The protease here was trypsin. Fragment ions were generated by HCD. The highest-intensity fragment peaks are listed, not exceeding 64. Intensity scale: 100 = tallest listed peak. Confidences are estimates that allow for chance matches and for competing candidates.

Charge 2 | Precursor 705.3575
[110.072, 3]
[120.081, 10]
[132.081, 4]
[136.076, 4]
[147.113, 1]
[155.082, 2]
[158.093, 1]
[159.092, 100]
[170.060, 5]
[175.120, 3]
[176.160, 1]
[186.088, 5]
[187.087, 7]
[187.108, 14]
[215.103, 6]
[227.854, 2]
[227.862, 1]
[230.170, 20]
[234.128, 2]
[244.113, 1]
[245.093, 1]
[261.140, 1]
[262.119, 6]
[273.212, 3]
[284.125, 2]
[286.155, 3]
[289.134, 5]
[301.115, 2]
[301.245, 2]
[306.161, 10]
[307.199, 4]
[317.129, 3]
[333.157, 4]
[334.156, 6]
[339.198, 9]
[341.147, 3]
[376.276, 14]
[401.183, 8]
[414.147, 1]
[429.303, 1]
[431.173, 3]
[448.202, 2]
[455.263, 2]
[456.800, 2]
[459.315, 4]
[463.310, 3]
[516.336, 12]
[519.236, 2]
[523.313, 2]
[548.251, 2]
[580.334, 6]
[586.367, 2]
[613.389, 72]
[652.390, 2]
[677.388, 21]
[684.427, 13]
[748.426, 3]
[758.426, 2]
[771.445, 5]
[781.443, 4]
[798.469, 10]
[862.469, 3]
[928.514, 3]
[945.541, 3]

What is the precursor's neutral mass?
1408.700 Da = 2 × (m/z − 1.00728).

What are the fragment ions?
120.081 Imm-F
155.082 internal PG
158.093 internal NA-CO
159.092 Imm-W
186.088 internal NA
187.108 a2
215.103 b2
230.170 cleaved tag
262.119 internal FN
286.155 internal VW
306.161 internal WF-CO
333.157 internal FNA
334.156 internal WF
376.276 y1
401.183 b3
448.202 internal WFN
459.315 y2-CH4SO
516.336 y3-CH4SO
519.236 internal WFNA
523.313 y2
548.251 b4
580.334 y3
613.389 y4-CH4SO
677.388 y4
684.427 y5-CH4SO
748.426 y5
798.469 y6-CH4SO
862.469 y6
945.541 y7-CH4SO

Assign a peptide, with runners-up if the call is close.
DVWFNAPGM[Oxidation]K[TMT6plex], firm